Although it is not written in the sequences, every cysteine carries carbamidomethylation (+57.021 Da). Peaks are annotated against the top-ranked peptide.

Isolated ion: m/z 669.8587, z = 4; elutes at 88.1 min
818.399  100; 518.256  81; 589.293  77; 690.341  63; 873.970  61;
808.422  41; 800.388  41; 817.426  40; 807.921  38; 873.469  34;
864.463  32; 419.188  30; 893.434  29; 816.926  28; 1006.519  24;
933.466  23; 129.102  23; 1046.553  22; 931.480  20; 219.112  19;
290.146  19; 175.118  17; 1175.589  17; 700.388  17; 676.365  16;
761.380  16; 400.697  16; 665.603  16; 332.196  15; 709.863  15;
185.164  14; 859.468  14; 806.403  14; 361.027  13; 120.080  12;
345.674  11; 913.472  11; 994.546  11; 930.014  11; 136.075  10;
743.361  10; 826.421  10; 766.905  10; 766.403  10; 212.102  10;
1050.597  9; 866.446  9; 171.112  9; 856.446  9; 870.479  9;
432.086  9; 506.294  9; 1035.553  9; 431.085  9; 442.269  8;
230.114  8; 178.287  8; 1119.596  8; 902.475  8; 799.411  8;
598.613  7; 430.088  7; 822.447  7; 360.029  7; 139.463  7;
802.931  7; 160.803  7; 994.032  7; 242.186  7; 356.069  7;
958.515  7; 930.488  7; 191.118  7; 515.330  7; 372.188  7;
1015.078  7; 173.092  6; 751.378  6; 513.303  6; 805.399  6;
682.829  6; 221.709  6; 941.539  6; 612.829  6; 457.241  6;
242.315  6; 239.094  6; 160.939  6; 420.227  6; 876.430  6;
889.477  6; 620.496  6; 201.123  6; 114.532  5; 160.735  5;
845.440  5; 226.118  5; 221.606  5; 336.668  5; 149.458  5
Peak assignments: 175.118 y1 +R | 290.146 y2 +D | 419.188 y3 +E | 518.256 y4 +V | 589.293 y5 +A | 690.341 y6 +T | 345.674 y6^2 | 761.380 y7 +A | 818.399 y8 +G | 931.480 y9 +L | 242.186 b2 +KL | 442.269 b4 +AE | 513.303 b5 +A | 676.365 b6 +Y | 933.466 b8 +EQ | 1046.553 b9 +I | 1175.589 b10 +E | 709.863 b12^2 +KD | 766.403 b13^2 +L | 816.926 b14^2 +T | 873.469 b15^2 +L | 930.014 b16^2 +L | 958.515 b17^2 +G | 994.032 b18^2 +A | 336.668 y6-H2O^2 | 743.361 y7-H2O | 372.188 y7-H2O^2 | 800.388 y8-H2O | 400.697 y8-H2O^2 | 913.472 y9-H2O | 457.241 y9-H2O^2 | 807.921 b14-H2O^2 | 864.463 b15-H2O^2 | 1035.553 b19-H2O^2 | 665.603 prec-NH3^4 | 171.112 int LG | 173.092 int AT | 212.102 int GAT-H2O | 230.114 int GAT | 136.075 imm Y | 766.905 b13^2+i | 808.422 b14-H2O^2+i | 817.426 b14^2+i | 873.970 b15^2+i
Candidates, best first:
  KLAEAYEQIEKDLTLLGATAVEDR | firm
Precursor error: +1.5 ppm; Bond coverage: 19 of 23; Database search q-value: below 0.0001; Taxon: Homo sapiens

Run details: Organism: Homo sapiens. The study asks how the lysosomal protein TMEM55B coordinates cellular responses to oxidative stress. GFP-tagged TMEM55B (wild type or the PPXY-motif mutant P66A) was immunoprecipitated from U2OS cells treated with or without sodium arsenite, and the interactors and ubiquitination sites of TMEM55B were identified by mass spectrometry. Sample conditions: strain: U2OS; material: cells; genotype: overexpression of TMEM55B-GFP; extract: GFP immunoprecipitation, gel bands. The protease here was trypsin. Recorded with HCD fragmentation (instrument: Orbitrap Fusion Lumos).